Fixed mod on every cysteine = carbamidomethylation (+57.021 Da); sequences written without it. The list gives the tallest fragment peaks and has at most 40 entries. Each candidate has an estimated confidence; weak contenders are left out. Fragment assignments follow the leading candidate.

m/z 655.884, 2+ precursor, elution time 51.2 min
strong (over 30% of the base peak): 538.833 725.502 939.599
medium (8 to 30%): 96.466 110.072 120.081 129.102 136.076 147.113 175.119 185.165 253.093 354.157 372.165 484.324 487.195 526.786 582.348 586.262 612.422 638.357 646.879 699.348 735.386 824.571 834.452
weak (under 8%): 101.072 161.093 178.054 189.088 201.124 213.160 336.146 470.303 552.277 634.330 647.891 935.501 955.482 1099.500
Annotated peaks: 110.072 = immonium H, 120.081 = immonium F, 175.119 = y1, 185.165 = internal VI-CO, 213.160 = internal VI, 253.093 = internal HD, 354.157 = b3-H2O, 372.165 = b3, 470.303 = y8^2, 484.324 = y4, 487.195 = b4, 538.833 = y9^2, 582.348 = y10^2, 586.262 = b5, 612.422 = y5, 646.879 = precursor-H2O^2, 699.348 = b6, 725.502 = y6, 824.571 = y7, 939.599 = y8
Top candidate: FSHDVIKPLVR
Confidence: 0.99
Molecular formula: C61H99N17O15; Theoretical neutral mass: 1309.7507 Da; Matched intensity: 76%; Bonds covered: 8 of 10; Protein: Short/branched chain specific acyl-CoA dehydrogenase, mitochondrial (WBGene00111958, A0A2A6BET4); Stretches of unproven order: P8-V10

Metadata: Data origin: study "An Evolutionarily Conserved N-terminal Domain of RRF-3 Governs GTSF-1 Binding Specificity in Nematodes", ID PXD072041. The study's record names Caenorhabditis briggsae and Pristionchus pacificus. Sample details: material: whole animals (gravid adults); genotype: wild type; treatment: IgG control (rabbit IgG); time: adult; extract: immunoprecipitation. Proteins were digested with trypsin. Fragmentation: HCD; instrument: Q Exactive Plus.